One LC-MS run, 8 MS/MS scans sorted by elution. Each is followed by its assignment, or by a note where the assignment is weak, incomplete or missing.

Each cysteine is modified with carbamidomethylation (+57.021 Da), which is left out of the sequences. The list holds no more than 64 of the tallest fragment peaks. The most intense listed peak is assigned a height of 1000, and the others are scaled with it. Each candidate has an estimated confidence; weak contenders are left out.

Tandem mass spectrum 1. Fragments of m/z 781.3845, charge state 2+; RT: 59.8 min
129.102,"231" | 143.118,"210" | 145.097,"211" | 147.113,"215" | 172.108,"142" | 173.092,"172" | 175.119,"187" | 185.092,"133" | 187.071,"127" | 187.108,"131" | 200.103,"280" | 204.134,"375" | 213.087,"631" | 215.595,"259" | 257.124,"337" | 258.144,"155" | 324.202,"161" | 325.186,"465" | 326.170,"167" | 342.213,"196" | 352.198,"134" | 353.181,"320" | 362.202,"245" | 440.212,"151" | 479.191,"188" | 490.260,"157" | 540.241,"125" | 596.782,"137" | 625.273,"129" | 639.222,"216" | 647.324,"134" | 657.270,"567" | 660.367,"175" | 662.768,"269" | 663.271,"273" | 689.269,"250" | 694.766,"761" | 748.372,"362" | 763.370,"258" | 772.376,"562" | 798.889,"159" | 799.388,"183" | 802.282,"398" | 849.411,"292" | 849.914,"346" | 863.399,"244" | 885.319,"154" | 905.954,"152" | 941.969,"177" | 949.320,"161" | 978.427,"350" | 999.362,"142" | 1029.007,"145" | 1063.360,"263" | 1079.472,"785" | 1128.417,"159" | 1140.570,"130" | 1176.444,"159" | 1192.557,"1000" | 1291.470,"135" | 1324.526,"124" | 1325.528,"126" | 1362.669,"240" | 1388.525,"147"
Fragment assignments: no ion series assigned
Assignment: not identified

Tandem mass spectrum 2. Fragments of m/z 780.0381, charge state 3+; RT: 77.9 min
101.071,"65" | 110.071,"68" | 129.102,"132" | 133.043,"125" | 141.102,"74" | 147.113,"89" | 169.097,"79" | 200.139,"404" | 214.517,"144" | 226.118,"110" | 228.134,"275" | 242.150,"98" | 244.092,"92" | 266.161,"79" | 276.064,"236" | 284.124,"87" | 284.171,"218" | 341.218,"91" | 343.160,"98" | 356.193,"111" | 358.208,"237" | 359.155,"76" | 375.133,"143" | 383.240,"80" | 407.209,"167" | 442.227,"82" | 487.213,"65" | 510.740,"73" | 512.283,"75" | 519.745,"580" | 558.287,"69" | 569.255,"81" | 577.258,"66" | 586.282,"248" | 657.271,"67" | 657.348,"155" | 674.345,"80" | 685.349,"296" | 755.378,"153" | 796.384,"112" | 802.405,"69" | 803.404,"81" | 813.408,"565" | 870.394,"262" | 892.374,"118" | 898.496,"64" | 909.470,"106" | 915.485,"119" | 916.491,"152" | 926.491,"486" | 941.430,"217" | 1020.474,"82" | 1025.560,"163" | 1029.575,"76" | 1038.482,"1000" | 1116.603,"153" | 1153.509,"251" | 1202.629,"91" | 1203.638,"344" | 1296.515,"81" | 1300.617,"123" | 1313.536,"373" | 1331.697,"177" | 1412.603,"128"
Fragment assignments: 147.113 (y1 +K), 284.171 (y2 +H), 383.240 (y3 +V), 512.283 (y4 +E), 870.394 (y7 +DNT[+27.9949]), 941.430 (y8 +A), 1038.482 (y9 +P), 519.745 (y9 2+), 1153.509 (y10 +D), 577.258 (y10 2+), 1313.536 (y11 +C), 657.271 (y11 2+), 1412.603 (y12 +V), 359.155 (b3 +DKD), 487.213 (b4 +Q), 586.282 (b5 +V), 685.349 (b6 +V), 813.408 (b7 +Q), 407.209 (b7 2+), 926.491 (b8 +I), 1025.560 (b9 +V), 1300.617 (b11 +CD), 129.102 (y1-H2O), 266.161 (y2-H2O), 1020.474 (y9-H2O), 510.740 (y9-H2O 2+), 1296.515 (y11-NH3), 226.118 (b2-H2O), 569.255 (b5-NH3), 796.384 (b7-NH3), 909.470 (b8-NH3), 558.287 (a5), 898.496 (a8), 141.102 (PA-CO internal), 169.097 (PA internal), 200.139 (QV-CO internal), 228.134 (QV internal), 242.150 (QI internal), 244.092 (DQ internal), 276.064 (CD internal), 284.124 (DPA internal), 341.218 (VQI internal), 343.160 (DQV internal), 375.133 (VCD internal), 442.227 (DQVV internal), 101.071 (imm Q), 110.071 (imm H), 133.043 (imm C(cam))
Assignment: DKDQVVQIVCDPADNT[+27.9949]EVHK
Confidence in the match: 0.85
Other possibilities: -
PTMs: formylation on T16
Molecular formula: C97H156N28O37S
Theoretical neutral mass: 2337.0907 Da

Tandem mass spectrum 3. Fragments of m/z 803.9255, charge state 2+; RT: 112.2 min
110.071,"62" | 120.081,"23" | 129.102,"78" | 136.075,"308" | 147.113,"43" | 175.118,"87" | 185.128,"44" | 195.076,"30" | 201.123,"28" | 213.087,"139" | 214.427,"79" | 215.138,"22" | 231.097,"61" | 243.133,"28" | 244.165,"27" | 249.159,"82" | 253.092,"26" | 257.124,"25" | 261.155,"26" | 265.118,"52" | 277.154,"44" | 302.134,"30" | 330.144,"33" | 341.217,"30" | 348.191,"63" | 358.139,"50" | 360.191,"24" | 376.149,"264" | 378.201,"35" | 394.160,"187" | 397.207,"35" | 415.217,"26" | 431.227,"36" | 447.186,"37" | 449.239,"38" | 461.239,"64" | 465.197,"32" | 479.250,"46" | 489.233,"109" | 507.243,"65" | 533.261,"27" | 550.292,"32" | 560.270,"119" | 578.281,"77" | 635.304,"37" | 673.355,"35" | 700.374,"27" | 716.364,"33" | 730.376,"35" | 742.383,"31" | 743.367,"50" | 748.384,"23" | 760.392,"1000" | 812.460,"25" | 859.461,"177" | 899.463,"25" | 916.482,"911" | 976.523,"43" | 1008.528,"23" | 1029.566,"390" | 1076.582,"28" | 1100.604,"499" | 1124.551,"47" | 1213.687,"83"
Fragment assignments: no ion series assigned
Assignment: not identified

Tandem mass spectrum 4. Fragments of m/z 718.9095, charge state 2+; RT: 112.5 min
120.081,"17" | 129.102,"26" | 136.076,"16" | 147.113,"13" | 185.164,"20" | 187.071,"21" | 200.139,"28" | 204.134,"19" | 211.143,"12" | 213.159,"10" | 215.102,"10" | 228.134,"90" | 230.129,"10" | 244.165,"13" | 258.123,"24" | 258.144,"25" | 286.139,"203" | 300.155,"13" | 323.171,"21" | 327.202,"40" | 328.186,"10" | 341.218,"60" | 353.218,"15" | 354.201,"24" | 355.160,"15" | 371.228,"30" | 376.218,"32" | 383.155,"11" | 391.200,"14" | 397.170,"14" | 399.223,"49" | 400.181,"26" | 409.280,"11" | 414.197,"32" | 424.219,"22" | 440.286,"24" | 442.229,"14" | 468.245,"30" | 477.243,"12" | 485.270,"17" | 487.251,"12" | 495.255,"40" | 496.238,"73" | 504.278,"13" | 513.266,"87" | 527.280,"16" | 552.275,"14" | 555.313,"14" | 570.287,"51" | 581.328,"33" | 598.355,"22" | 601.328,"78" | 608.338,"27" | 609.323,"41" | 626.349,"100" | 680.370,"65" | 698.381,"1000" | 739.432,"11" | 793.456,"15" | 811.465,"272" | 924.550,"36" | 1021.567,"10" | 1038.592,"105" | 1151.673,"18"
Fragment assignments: 601.328 (y5), 698.381 (y6 +P), 811.465 (y7 +I), 924.550 (y8 +L), 442.229 (b4), 513.266 (b5 +A), 626.349 (b6 +L), 739.432 (b7 +I), 680.370 (y6-H2O), 793.456 (y7-H2O), 424.219 (b4-H2O), 495.255 (b5-H2O), 496.238 (b5-NH3), 608.338 (b6-H2O), 609.323 (b6-NH3), 485.270 (a5), 598.355 (a6), 211.143 (IP internal)
Assignment: ELAQALIPN[+0.9840]TPIR
Confidence in the match: 0.85
Other possibilities: -
PTMs: deamidation on N9
Molecular formula: C64H109N17O20
Theoretical neutral mass: 1435.8035 Da

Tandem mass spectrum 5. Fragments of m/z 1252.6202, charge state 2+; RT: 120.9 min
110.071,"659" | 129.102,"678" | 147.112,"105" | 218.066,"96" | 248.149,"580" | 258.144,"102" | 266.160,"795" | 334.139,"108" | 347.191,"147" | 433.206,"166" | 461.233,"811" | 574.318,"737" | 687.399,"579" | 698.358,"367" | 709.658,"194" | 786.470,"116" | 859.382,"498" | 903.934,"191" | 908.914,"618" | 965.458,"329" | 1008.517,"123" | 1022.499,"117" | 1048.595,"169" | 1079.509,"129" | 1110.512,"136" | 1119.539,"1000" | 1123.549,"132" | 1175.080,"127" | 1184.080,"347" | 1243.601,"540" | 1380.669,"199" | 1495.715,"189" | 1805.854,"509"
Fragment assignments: 147.112 (y1 +K), 347.191 (y3 +AE), 461.233 (y4 +N), 574.318 (y5 +I), 687.399 (y6 +I), 786.470 (y7 +V), 1048.595 (y9 +YV), 1380.669 (y12 +CGD), 1495.715 (y13 +D), 1805.854 (y16 +PNV), 1119.539 (y20 2+), 266.160 (b2 +HK), 698.358 (b6), 1008.517 (b9 +PNV), 1123.549 (b10 +D), 859.382 (b15 2+), 908.914 (b16 2+ +V), 965.458 (b17 2+ +I), 129.102 (y1-H2O), 258.144 (y2-H2O), 1175.080 (y21-NH3 2+), 248.149 (b2-H2O), 1243.601 (prec-NH3 2+), 433.206 (PSFT internal), 110.071 (imm H)
Assignment: HKPSFTPNVDCGDYVVIINAEK picked at isotope +1
Confidence in the match: 0.99
Other possibilities: -
PTMs: only the fixed ones
Molecular formula: C111H171N29O35S
Theoretical neutral mass: 2502.2213 Da

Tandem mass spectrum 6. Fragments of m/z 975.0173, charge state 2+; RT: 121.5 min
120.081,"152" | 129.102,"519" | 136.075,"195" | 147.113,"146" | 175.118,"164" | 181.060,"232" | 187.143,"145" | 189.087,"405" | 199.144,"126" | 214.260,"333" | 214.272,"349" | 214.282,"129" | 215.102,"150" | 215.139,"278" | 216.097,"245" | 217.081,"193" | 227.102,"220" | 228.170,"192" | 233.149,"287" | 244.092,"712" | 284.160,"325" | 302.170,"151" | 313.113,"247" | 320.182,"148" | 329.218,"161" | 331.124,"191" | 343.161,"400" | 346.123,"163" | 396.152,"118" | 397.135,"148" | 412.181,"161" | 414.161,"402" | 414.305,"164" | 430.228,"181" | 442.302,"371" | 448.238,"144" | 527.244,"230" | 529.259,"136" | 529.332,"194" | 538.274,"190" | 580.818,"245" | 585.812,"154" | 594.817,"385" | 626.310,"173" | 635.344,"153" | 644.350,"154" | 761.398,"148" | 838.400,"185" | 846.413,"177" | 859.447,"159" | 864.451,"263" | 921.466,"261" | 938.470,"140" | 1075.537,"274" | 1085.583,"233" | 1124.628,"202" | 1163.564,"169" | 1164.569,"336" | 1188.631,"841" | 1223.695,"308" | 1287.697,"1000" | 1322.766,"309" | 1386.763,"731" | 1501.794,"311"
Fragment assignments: no ion series assigned
Assignment: no peptide assigned

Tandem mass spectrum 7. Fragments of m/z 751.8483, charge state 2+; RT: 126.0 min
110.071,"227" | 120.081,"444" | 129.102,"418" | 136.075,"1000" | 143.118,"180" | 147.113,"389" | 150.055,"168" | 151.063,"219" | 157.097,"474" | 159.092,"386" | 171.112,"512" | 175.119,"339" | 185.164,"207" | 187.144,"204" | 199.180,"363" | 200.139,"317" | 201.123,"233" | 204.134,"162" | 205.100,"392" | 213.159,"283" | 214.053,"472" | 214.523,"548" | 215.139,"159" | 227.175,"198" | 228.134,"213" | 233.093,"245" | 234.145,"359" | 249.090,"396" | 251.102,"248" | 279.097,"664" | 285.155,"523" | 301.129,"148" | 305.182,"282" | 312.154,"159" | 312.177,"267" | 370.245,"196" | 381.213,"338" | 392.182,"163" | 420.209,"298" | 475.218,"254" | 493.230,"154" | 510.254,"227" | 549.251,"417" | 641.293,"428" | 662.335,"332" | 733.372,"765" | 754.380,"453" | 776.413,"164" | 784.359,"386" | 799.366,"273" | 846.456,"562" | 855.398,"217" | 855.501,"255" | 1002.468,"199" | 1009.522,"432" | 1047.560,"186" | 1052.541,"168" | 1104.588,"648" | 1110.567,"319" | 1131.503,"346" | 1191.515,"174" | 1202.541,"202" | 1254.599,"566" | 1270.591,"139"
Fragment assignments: no ion series assigned
Assignment: not identified

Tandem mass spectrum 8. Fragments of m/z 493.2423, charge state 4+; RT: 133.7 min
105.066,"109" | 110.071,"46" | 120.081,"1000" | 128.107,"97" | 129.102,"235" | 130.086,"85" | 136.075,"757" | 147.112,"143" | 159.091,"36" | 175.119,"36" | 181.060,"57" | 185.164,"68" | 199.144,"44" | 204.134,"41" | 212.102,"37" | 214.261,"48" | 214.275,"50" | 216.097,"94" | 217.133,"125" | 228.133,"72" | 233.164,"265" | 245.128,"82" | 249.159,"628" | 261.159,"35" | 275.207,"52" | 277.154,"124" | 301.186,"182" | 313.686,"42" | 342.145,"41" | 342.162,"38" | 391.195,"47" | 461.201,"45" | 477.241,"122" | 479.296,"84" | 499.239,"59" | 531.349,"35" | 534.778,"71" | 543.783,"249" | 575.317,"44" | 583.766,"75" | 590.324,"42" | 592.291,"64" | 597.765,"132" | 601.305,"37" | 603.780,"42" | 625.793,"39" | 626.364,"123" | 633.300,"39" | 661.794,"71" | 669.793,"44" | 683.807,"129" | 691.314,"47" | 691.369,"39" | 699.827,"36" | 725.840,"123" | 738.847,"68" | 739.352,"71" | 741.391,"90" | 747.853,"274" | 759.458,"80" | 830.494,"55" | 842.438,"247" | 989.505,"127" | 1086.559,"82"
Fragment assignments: 147.112 (y1 +K), 204.134 (y2 +G), 301.186 (y3 +P), 625.793 (y12 2+), 747.853 (y14 2+ +PF), 261.159 (b2 +FL), 597.765 (b10 2+), 129.102 (y1-H2O), 130.086 (y1-NH3), 738.847 (y14-H2O 2+), 233.164 (a2), 110.071 (imm H), 120.081 (imm F), 739.352 (y14-H2O 2+ iso1)
Assignment: FLSQPFHVAEVFTGAPGK with a calcium ion in place of two protons (+37.947 Da) (unlocalised)
Confidence in the match: 0.40
Other possibilities: -

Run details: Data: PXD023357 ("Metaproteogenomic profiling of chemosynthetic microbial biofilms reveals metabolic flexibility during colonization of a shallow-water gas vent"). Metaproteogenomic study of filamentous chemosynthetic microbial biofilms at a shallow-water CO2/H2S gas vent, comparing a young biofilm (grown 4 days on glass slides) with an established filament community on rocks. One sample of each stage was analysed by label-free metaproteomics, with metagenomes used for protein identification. The sample: organism: microbial mat metagenome (Epsilon- and Gammaproteobacteria); material: filamentous microbial biofilm; setting: shallow-water marine gas vent, about 3 m depth; extract: total protein, Laemmli buffer and urea, in-gel trypsin digest; method: label-free nanoLC-MS/MS, C18, Q Exactive HF, data-dependent acquisition. The digest was prepared with trypsin.